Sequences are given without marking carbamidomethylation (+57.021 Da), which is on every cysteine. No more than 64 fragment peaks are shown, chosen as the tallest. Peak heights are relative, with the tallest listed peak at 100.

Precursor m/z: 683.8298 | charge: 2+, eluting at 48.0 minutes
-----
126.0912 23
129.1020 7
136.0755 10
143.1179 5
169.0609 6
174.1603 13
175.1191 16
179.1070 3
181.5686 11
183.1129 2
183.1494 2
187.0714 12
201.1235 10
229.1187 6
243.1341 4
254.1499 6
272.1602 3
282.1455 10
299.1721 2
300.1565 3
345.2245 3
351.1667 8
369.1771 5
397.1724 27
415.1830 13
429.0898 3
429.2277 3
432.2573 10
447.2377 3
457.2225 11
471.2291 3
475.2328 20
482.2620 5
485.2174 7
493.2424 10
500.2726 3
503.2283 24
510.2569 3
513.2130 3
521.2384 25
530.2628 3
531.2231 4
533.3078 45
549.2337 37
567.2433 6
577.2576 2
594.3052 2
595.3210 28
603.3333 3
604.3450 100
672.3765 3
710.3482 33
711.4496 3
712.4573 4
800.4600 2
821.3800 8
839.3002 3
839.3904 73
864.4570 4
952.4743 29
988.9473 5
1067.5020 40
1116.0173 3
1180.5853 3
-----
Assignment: EGLDIEDYSK(+42.01)R (prob. 99%)
Modifications: acetylation on K10
Elemental formula: C58H91N15O23
Matched intensity: 48%
Bonds covered: 9 of 10
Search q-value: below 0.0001
Fragment matches:
126.09  Imm-K(ac)-NH3
136.08  Imm-Y
143.12  Imm-K(ac)
169.06  b2-H2O
175.12  y1
187.07  b2
201.12  internal-LD-CO
229.12  internal-LD
243.13  internal-IE
272.16  a3
282.15  b3-H2O
300.16  b3
345.22  y2
397.17  b4-H2O
415.18  b4
432.26  y3
510.26  b5-H2O
595.32  y4
710.35  y5
821.38  y6-H2O
839.39  y6
952.47  y7
1067.50  y8
1180.59  y9

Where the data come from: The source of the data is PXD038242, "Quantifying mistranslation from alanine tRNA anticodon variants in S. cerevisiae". The sample is from Saccharomyces cerevisiae. Sample details: material: cells; medium: medium lacking leucine and uracil. Peptides were generated by digestion with trypsin. How were the spectra acquired? On Orbitrap Eclipse, using HCD.